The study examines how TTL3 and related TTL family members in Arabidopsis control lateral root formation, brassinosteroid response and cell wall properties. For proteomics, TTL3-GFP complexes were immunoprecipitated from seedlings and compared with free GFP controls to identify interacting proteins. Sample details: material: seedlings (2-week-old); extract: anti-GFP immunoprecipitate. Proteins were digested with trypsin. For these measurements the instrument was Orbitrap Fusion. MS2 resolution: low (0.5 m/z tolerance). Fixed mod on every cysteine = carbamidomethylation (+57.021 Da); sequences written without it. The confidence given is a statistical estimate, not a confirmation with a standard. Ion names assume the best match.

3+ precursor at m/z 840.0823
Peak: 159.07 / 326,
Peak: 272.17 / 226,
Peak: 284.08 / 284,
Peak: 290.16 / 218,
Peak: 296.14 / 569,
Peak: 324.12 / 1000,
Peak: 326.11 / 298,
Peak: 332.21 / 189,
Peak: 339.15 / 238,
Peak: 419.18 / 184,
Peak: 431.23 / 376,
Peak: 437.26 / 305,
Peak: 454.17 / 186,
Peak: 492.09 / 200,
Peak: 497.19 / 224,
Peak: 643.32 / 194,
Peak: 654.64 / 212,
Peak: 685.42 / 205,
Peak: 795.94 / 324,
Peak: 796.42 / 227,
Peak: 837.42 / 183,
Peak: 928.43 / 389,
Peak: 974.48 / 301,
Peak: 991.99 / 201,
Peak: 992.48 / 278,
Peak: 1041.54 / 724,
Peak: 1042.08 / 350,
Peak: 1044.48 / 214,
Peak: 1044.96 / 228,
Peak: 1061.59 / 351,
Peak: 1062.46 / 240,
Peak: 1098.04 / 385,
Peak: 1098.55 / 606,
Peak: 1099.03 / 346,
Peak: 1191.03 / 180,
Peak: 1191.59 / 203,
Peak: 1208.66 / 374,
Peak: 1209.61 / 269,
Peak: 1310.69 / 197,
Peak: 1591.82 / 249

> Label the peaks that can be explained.
332.21: y3 +GKK, 431.23: y4 +V, 837.42: y8, 974.48: y9 +H, 1061.59: y10 +S, 1208.66: y11 +F, 654.64: y12²⁺ +V, 795.94: y14²⁺ +PW, 1041.54: y18²⁺, 1098.55: y19²⁺ +I, 1191.03: y20²⁺ +W, 324.12: b2 +HW, 437.26: b3 +I, 685.42: b5 +TF, 928.43: b7 +NE, 1310.69: b10 +PWV, 1044.96: b17²⁺, 296.14: a2, 419.18: b3-H2O or y8²⁺, 159.07: imm. W, 1062.46: y10 iso1, 1209.61: y11 iso1

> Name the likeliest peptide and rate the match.
1. HWITFNEPWVFSHAGYDVGKK (0.99)

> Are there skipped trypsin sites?
Count: 1. Location: after K20.

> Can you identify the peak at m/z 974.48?
m/z 974.48 corresponds to y9, i.e. the last 9 residues (HAGYDVGKK), charge 1+.